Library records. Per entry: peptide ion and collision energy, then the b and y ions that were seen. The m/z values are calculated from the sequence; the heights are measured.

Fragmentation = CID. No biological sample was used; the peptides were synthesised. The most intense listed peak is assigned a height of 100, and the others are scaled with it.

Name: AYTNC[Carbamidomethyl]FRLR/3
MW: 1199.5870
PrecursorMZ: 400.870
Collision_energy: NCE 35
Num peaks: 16
175.119 1 y1
222.656 1 y3++
235.108 18 b2
288.203 2 y2
296.190 1 y4++
336.155 2 b3
376.205 3 y5++
433.227 9 y6++
444.304 1 y3
457.203 1 b7++
483.751 100 y7++
565.282 10 y8++
591.373 1 y4
610.229 1 b5
757.297 1 b6
966.494 1 y7

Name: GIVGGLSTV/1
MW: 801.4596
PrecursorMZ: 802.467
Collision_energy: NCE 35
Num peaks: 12
270.181 4 b3
306.166 2 y3
327.203 5 b4
384.224 10 b5
419.250 3 y4
476.271 5 y5
497.308 100 b6
533.293 33 y6
584.340 57 b7
632.361 53 y7
685.388 55 b8
745.445 1 y8

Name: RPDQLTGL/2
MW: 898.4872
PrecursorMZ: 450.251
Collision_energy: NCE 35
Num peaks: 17
132.102 6 y1
189.123 45 y2
249.127 1 b4++
254.161 9 b2
290.171 30 y3
305.669 1 b5++
356.193 14 b6++
369.188 3 b3
384.704 98 b7++
403.255 7 y4
497.247 10 b4
531.314 1 y5
610.331 54 b5
646.341 5 y6
711.378 100 b6
743.393 1 y7
768.400 38 b7

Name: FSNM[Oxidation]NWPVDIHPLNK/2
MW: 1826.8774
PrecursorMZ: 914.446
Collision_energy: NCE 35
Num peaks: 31
261.156 1 y2
349.151 1 b3
374.240 4 y3
468.269 1 y8++
471.293 43 y4
496.186 2 b4
608.352 16 y5
610.229 7 b5
679.303 1 b11++
721.436 35 y6
740.374 3 y12++
784.372 2 b13++
796.308 26 b6
797.396 14 y13++
836.462 19 y7
840.912 9 y14++
841.393 9 b14++
893.361 2 b7
935.531 2 y8
992.429 8 b8
1032.584 100 y9
1107.456 16 b9
1218.663 13 y10
1220.541 9 b10
1332.706 6 y11
1357.599 42 b11
1454.652 1 b12
1479.741 1 y12
1567.736 3 b13
1680.816 1 y14
1681.779 1 b14

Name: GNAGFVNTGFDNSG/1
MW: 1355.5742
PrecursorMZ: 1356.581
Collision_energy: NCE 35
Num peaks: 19
392.141 1 y4
447.199 2 b5
539.210 3 y5
546.267 8 b6
596.231 2 y6
660.310 8 b7
697.279 30 y7
761.358 8 b8
811.322 100 y8
818.379 4 b9
910.390 29 y9
965.448 29 b10
1057.458 8 y10
1080.474 37 b11
1114.480 46 y11
1185.517 47 y12
1194.517 50 b12
1281.549 71 b13
1299.560 4 y13

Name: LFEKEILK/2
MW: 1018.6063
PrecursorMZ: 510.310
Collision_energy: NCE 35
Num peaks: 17
147.113 3 y1
260.197 6 y2
261.160 21 b2
315.713 1 y5++
373.281 7 y3
380.234 4 y6++
390.202 5 b3
437.258 1 b7++
453.768 63 y7++
502.324 13 y4
518.297 2 b4
630.419 26 y5
647.340 7 b5
759.461 100 y6
760.424 39 b6
873.508 33 b7
906.529 13 y7

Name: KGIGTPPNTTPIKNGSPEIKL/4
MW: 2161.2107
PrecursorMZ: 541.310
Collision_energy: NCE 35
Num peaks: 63
150.108 1 b3++
178.618 1 b4++
186.124 1 b2
187.144 1 y3++
229.142 1 b5++
260.197 1 y2
277.668 1 b6++
299.208 1 b3
300.192 12 y5++
326.195 1 b7++
329.194 1 y9+++
356.229 1 b4
366.889 1 y10+++
372.219 1 y7++
373.281 2 y3
383.216 1 b8++
399.240 9 y11+++
429.240 1 y8++
432.922 2 y12+++
433.740 4 b9++
435.922 1 b13+++
457.277 6 b5
466.605 11 y13+++
484.264 13 b10++
493.287 2 y9++
502.324 1 y4
521.954 8 b16+++
532.790 100 b11++
536.970 1 y15+++
549.830 1 y10++
554.305 1 b17+++
554.330 1 b6
569.321 4 y16+++
589.332 6 b12++
597.320 3 b18+++
598.356 68 y11++
599.376 28 y5
648.880 5 y12++
651.382 1 b7
653.380 1 b13++
659.705 1 y19+++
677.713 4 b20+++
678.713 4 y20+++
686.408 1 y6
699.404 4 y13++
710.401 1 b14++
738.912 4 b15++
743.430 1 y7
756.425 1 y14++
765.425 2 b8
782.428 10 b16++
804.951 1 y15++
853.478 1 y16++
857.473 1 y8
866.473 1 b9
895.476 1 b18++
904.002 1 y17++
932.512 1 y18++
967.521 2 b10
985.568 1 y9
989.054 1 y19++
1177.658 1 b12
1195.704 1 y11

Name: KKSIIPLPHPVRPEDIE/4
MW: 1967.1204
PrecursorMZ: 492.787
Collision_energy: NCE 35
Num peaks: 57
148.060 2 y1
153.109 1 b4+++
190.804 1 b5+++
223.155 1 b6+++
229.160 1 b4++
257.197 1 b2
260.850 1 b7+++
261.145 1 y2
285.702 22 b5++
293.201 1 b8+++
334.229 1 b6++
344.229 1 b3
364.521 1 y9+++
371.238 1 b10+++
379.688 1 y6++
390.771 3 b7++
396.872 1 y10+++
404.261 1 b11+++
429.222 2 y7++
434.566 1 y11+++
439.297 1 b8++
456.294 2 b12+++
457.313 2 b4
466.917 29 y12+++
477.748 4 y8++
488.645 1 b13+++
504.612 1 y13+++
505.214 1 y4
507.827 2 b9++
531.659 1 b14+++
542.307 2 y14+++
546.278 1 y9++
556.353 1 b10++
570.002 14 b15+++
570.397 14 b5
571.317 2 y15+++
602.267 11 y5
605.887 1 b11++
607.696 41 b16+++
614.016 2 y16+++
651.346 1 y11++
667.450 1 b6
683.938 1 b12++
699.872 100 y12++
732.464 1 b13++
756.414 1 y13++
758.368 1 y6
780.534 1 b7
812.956 1 y14++
854.499 1 b15++
856.473 1 y15++
857.436 1 y7
877.587 1 b8
911.041 1 b16++
954.489 1 y8
1091.548 1 y9
1188.601 1 y10

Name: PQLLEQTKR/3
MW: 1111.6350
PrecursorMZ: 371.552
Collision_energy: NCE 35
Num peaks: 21
152.111 1 y2++
175.119 5 y1
202.634 1 y3++
226.119 20 b2
266.664 5 y4++
303.214 4 y2
331.185 4 y5++
339.203 9 b3
387.727 13 y6++
404.262 12 y3
444.269 100 y7++
452.287 6 b4
469.769 1 b8++
508.298 17 y8++
532.320 9 y4
581.329 6 b5
661.363 8 y5
709.388 1 b6
774.447 2 y6
810.436 1 b7
887.531 1 y7

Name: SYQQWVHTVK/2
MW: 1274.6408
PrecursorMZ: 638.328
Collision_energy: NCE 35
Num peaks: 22
246.181 12 y2
251.103 12 b2
292.182 5 y5++
347.229 45 y3
379.161 11 b3
385.221 1 y6++
449.251 2 y7++
484.288 100 y4
507.220 20 b4
513.280 33 y8++
515.741 5 b8++
565.275 21 b9++
583.356 68 y5
594.812 24 y9++
693.299 29 b5
769.436 90 y6
792.367 24 b6
897.494 87 y7
929.426 43 b7
1025.553 37 y8
1030.474 18 b8
1129.542 51 b9